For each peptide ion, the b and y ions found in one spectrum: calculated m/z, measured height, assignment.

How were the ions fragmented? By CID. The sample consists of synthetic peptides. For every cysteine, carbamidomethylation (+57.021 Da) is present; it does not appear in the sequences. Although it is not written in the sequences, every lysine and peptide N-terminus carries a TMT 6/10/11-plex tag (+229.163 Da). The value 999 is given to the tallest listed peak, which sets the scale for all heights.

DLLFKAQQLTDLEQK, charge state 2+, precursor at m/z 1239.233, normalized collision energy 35
	1732.00, 999 b_11
	1067.14, 899 y_14²⁺
	746.46, 789 y_4
	1402.85, 699 b_8
	1075.69, 639 b_5
	1974.13, 290 b_13
	962.54, 260 y_6
	1146.73, 260 b_6
	1203.68, 260 y_8
	1274.79, 250 b_7
	1515.93, 240 b_9
	504.33, 230 y_2
	954.05, 230 y_12²⁺
	1760.03, 220 y_11
	1331.74, 170 y_9
	866.51, 160 b_11²⁺
	861.49, 150 y_5
	1907.10, 150 y_12
	1845.09, 140 b_12
	633.38, 130 y_3
	1010.60, 130 y_13²⁺
	571.37, 120 b_3
	1616.98, 120 b_10
	880.52, 110 y_11²⁺
	987.57, 110 b_13²⁺
	1051.60, 110 b_14²⁺
	718.43, 100 b_4
	376.28, 90 y_1
	458.28, 70 b_2
	923.05, 40 b_12²⁺
	701.89, 30 y_10²⁺
	758.47, 30 b_9²⁺
	808.99, 20 b_10²⁺
	538.31, 10 y_7²⁺

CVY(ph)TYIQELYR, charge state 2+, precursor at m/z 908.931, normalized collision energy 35
	732.30, 999 b_3
	833.35, 749 b_4
	1109.49, 539 b_6
	708.37, 360 y_5
	489.27, 350 b_2
	996.41, 340 b_5
	1328.59, 280 y_9
	1366.60, 270 b_8
	1427.66, 270 y_10
	1237.55, 250 b_7
	390.20, 230 b_1
	451.27, 230 y_3
	821.45, 230 y_6
	580.31, 200 y_4
	984.51, 200 y_7
	1085.56, 190 y_8
	1642.74, 180 b_10
	1479.68, 150 b_9
	664.80, 100 y_9²⁺
	338.18, 70 y_2
	714.33, 40 y_10²⁺
	354.69, 10 y_5²⁺
	543.28, 10 y_8²⁺

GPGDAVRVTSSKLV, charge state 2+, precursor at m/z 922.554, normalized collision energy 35
	644.91, 999 y_10²⁺
	556.29, 519 b_4
	863.54, 430 y_6
	1288.81, 410 y_10
	807.47, 340 b_12²⁺
	779.46, 130 y_13²⁺
	962.61, 100 y_7
	882.50, 80 b_7
	762.49, 70 y_5
	627.33, 60 b_5
	675.46, 50 y_4
	588.43, 40 y_3
	726.40, 40 b_6
	1118.71, 40 y_8
	1557.92, 40 y_13
	287.19, 30 b_1
	1082.62, 30 b_9
	1256.68, 30 b_11
	441.27, 20 b_3
	609.39, 20 y_9²⁺
	628.84, 20 b_11²⁺
	702.42, 20 y_11²⁺
	730.94, 20 y_12²⁺
	981.57, 20 b_8
	1169.65, 20 b_10
	1217.78, 20 y_9
	559.86, 10 y_8²⁺
	1403.84, 10 y_11

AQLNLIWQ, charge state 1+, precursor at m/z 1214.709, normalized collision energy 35
	882.56, 999 b_6
	769.48, 559 b_5
	1068.64, 490 b_7
	656.39, 250 b_4
	429.27, 50 b_2
	542.35, 50 b_3

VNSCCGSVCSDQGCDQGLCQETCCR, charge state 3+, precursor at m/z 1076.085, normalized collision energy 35
	1013.36, 999 y_7
	1093.50, 799 b_8
	1183.47, 559 y_9
	987.36, 480 y_16²⁺
	822.31, 440 y_13²⁺
	1253.53, 430 b_9
	596.23, 370 y_4
	853.33, 350 y_6
	1583.65, 310 b_12
	725.27, 240 y_5
	994.43, 220 b_7
	943.85, 210 y_15²⁺
	886.33, 200 y_14²⁺
	1116.91, 200 y_18²⁺
	495.18, 190 y_3
	713.78, 180 y_11²⁺
	1455.59, 170 b_11
	1126.44, 150 y_8
	850.37, 140 b_5
	1340.56, 140 b_10
	793.79, 120 y_12²⁺
	656.27, 110 y_10²⁺
	690.34, 110 b_4
	907.40, 110 b_6
	1426.55, 110 y_11
	1392.49, 100 y_23²⁺
	1311.52, 80 y_10
	1640.67, 80 b_13
	1188.94, 70 y_20²⁺
	1800.70, 70 b_14
	335.15, 60 y_2
	1160.43, 60 y_19²⁺
	1643.60, 60 y_13
	1915.72, 60 b_15
	1268.96, 50 y_21²⁺
	1449.51, 50 y_24²⁺
	443.28, 40 b_2
	1067.38, 40 y_17²⁺
	1348.97, 40 y_22²⁺
	530.31, 30 b_3
	1586.58, 30 y_12
	507.18, 20 y_7²⁺
	329.24, 10 b_1
	363.14, 10 y_5²⁺
	592.24, 10 y_9²⁺
	1771.66, 10 y_14
	1886.69, 10 y_15

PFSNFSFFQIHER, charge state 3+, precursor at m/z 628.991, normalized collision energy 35
	829.43, 999 y_6
	675.37, 849 b_4
	682.36, 839 y_5
	554.30, 799 y_4
	441.22, 779 y_3
	561.32, 749 b_3
	1056.54, 509 b_7
	909.47, 460 b_6
	822.43, 410 b_5
	976.50, 400 y_7
	791.41, 360 b_11²⁺
	415.22, 250 y_6²⁺
	304.16, 230 y_2
	1063.53, 230 y_8
	474.29, 200 b_2
	855.93, 200 b_12²⁺
	488.75, 170 y_7²⁺
	532.27, 140 y_8²⁺
	605.80, 90 y_9²⁺
	1203.60, 80 b_8
	1331.66, 60 b_9
	1444.75, 60 b_10
	277.66, 50 y_4²⁺
	221.11, 40 y_3²⁺
	341.69, 40 y_5²⁺
	662.83, 20 y_10²⁺
	706.34, 20 y_11²⁺
	779.88, 20 y_12²⁺
	1210.60, 10 y_9

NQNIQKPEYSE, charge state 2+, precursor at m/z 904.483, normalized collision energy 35
	705.91, 999 b_8²⁺
	592.86, 779 b_6²⁺
	787.44, 739 b_9²⁺
	830.96, 430 b_10²⁺
	827.46, 350 b_5
	981.51, 300 y_6
	1222.65, 270 y_8
	1184.72, 250 b_6
	624.25, 240 y_5
	586.31, 210 b_3
	699.40, 170 b_4
	1109.57, 150 y_7
	472.27, 130 b_2
	344.21, 100 b_1
	1336.69, 100 y_9
	641.39, 70 b_7²⁺
	398.16, 60 y_3
	1464.75, 50 y_10
	491.26, 30 y_6²⁺
	611.83, 20 y_8²⁺
	527.20, 10 y_4
	732.88, 10 y_10²⁺

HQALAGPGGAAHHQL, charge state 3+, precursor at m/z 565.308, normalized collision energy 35
	472.74, 999 y_10²⁺
	508.26, 729 y_11²⁺
	444.23, 629 y_9²⁺
	340.21, 380 b_4²⁺
	807.47, 330 b_6
	887.45, 300 y_9
	750.45, 290 b_5
	534.28, 280 y_4
	283.67, 270 b_3²⁺
	404.24, 260 b_6²⁺
	248.15, 240 b_2²⁺
	733.37, 210 y_7
	509.79, 190 b_9²⁺
	944.47, 190 y_10
	495.29, 180 b_2
	375.73, 170 b_5²⁺
	545.30, 160 b_10²⁺
	397.22, 150 y_3
	679.41, 130 b_4
	717.88, 130 b_13²⁺
	790.40, 130 y_8
	367.23, 110 b_1
	605.32, 110 y_5
	649.35, 100 b_12²⁺
	676.35, 100 y_6
	452.76, 90 b_7²⁺
	481.27, 90 b_8²⁺
	1015.51, 70 y_11
	395.70, 50 y_8²⁺
	580.82, 50 b_11²⁺
	260.16, 40 y_2
	338.68, 30 y_6²⁺
	600.32, 20 y_13²⁺
	664.35, 20 y_14²⁺
	781.91, 20 b_14²⁺

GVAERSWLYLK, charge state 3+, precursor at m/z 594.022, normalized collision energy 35
	652.42, 999 y_3
	489.36, 749 y_2
	376.28, 624 y_1
	371.72, 375 b_5²⁺
	597.86, 333 y_7²⁺
	765.51, 333 y_4
	586.34, 291 b_4
	646.35, 291 b_9²⁺
	564.82, 250 b_8²⁺
	702.90, 250 b_10²⁺
	1038.62, 208 y_6
	415.24, 166 b_6²⁺
	457.30, 166 b_3
	747.44, 166 y_10²⁺
	951.59, 166 y_5
	386.26, 125 b_2
	508.28, 125 b_7²⁺
	697.90, 125 y_9²⁺
	287.19, 83 b_1
	662.38, 42 y_8²⁺
	1128.64, 42 b_8
	1291.70, 42 b_9

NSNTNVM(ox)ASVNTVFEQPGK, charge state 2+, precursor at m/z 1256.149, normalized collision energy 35
	530.35, 999 y_3
	934.52, 739 y_6
	859.45, 370 b_6
	760.38, 290 b_5
	658.41, 280 y_4
	1434.78, 200 y_11
	1981.95, 170 b_16
	1033.59, 160 y_7
	787.45, 150 y_5
	1134.64, 150 y_8
	1577.78, 150 b_13
	1077.52, 130 b_8
	1505.82, 120 y_12
	1853.89, 120 b_15
	1164.55, 110 b_9
	1006.48, 100 b_7
	376.28, 90 y_1
	1347.75, 90 y_10
	433.30, 80 y_2
	1652.85, 80 y_13
	1478.71, 70 b_12
	545.29, 60 b_3
	1724.85, 60 b_14
	646.34, 50 b_4
	1084.55, 50 y_18²⁺
	1377.66, 50 b_11
	1751.92, 40 y_14
	753.41, 30 y_12²⁺
	933.49, 30 y_15²⁺
	431.25, 20 b_2
	876.46, 20 y_14²⁺
	1967.01, 20 y_16
	674.38, 10 y_10²⁺
	1263.62, 10 b_10